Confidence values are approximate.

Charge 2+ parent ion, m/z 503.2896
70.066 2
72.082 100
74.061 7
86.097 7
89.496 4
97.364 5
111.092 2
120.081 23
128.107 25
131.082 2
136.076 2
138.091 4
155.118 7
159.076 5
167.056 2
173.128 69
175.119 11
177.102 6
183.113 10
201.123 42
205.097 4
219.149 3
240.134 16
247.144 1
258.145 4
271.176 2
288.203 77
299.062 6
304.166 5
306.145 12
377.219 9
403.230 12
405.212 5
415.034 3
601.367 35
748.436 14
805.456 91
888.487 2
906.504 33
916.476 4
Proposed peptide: VTGFVVDLR 0.99
PTMs: none
Formula: C46H76N12O13
Monoisotopic mass: 1004.5655 Da
Mass error: -0.8 ppm
Bond coverage: 7 of 8
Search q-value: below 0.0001
From protein: Carboxyl-terminal protease (Pden_2508, A1B501)
Protein positions: 231-239
Interpreted peaks:
72.082	imm. V
74.061	imm. T
86.097	imm. L/I
120.081	imm. F
131.082	internal TG-CO
159.076	internal TG
173.128	a2
175.119	y1
177.102	internal GF-CO
183.113	b2-H2O
201.123	b2
205.097	internal GF
219.149	internal FV-CO
240.134	b3-H2O
247.144	internal FV
258.145	b3
271.176	y2-NH3
288.203	y2
304.166	internal GFV
306.145	internal TGF
377.219	a4
403.230	y3
405.212	b4
601.367	y5
748.436	y6
805.456	y7
888.487	y8-H2O
906.504	y8

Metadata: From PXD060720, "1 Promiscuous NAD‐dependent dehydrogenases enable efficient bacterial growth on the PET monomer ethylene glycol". The sample was obtained from Paracoccus denitrificans SD1. Experimental condition: material: cells. Digestion of the proteins employed trypsin. How were the spectra acquired? On Orbitrap Exploris 480, using HCD.